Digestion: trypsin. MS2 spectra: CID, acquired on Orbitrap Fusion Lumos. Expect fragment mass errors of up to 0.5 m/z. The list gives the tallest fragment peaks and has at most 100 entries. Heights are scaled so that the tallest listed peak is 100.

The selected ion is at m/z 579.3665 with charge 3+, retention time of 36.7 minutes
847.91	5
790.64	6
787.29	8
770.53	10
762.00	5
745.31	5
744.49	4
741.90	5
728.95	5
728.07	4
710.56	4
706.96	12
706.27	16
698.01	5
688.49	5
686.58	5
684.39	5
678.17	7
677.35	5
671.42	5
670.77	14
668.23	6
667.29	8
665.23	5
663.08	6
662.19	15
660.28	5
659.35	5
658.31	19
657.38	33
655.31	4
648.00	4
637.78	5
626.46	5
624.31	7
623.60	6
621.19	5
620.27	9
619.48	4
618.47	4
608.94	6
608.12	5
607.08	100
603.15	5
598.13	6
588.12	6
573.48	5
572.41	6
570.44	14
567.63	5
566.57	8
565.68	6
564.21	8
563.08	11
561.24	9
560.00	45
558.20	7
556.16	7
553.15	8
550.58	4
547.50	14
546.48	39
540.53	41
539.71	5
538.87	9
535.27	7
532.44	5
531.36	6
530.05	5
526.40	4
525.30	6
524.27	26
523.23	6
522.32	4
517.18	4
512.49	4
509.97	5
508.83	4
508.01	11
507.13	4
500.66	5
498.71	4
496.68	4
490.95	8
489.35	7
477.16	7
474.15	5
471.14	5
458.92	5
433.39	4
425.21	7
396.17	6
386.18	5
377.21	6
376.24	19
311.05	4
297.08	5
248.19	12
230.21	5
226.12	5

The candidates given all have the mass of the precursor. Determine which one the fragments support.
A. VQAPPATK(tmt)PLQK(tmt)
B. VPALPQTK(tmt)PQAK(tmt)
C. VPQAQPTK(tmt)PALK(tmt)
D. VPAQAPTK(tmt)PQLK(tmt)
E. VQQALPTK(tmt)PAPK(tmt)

C, which is VPQAQPTK(tmt)PALK(tmt). Matched b and y ions by option: 6 for A, 6 for B, 15 for C, 9 for D and 5 for E.

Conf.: 99%
Marked peaks: 376.24 y1; 377.21 y1 13C; 396.17 b4; 489.35 y2; 508.01 y5^2 or y10-H2O^3; 524.27 b5; 525.30 b5 13C; 540.53 b8^2; 546.48 y11^3; 607.08 y7^2; 657.38 y4; 658.31 y4 13C; 670.77 y8^2; 706.27 y9^2; 770.53 y10^2